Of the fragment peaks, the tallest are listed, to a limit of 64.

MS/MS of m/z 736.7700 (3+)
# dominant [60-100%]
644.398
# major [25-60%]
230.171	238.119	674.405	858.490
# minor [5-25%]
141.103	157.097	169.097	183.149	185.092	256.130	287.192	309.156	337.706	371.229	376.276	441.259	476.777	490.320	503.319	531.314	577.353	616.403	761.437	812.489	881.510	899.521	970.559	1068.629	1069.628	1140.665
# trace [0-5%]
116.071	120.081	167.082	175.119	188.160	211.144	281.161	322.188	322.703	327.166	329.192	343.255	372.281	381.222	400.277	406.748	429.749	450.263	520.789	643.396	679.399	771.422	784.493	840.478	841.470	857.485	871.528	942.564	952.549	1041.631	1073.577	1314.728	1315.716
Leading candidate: (+229.16)-GPFLPASAVAPIPSPSNK(+229.16) [very high]
Modified residues: a TMT 6/10/11-plex tag on the N-terminus and a TMT 6/10/11-plex tag on K18; Error: +7.3 ppm; Backbone bonds with an ion: 14 of 17; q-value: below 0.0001; From protein: FAST kinase domain-containing protein 4 (Tbrg4, Q91YM4); Measured neutral mass: 2207.288 Da; Stretches of unproven order: P2-F3, P5-A6, P11-I12
Matched peaks:
120.081  immonium F
141.103  PA-CO internal
157.097  PS-CO internal
167.082  PS-H2O internal
169.097  PA internal
183.149  LP-CO internal
185.092  PS internal
211.144  LP internal
230.171  tag ion
238.119  PAS-H2O internal
256.130  PAS internal
287.192  b1
327.166  PASA internal
329.192  y4-NH3²⁺
337.706  y4²⁺
376.276  y1
381.222  y5²⁺
429.749  y6²⁺
490.320  y2
503.319  a3
531.314  b3
577.353  y3
616.403  a4
644.398  b4
674.405  y4
761.437  y5
784.493  a6
812.489  b6
840.478  y6-H2O
841.470  y6-NH3
858.490  y6
871.528  a7
881.510  b7-H2O
899.521  b7
942.564  a8
952.549  b8-H2O
970.559  b8
1041.631  a9
1068.629  y8
1069.628  b9
1140.665  b10

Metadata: Sample source (organism): Mus musculus. Conditions of this sample: material: skeletal muscle. Digestion was done with trypsin. The spectra were recorded on Q Exactive HF.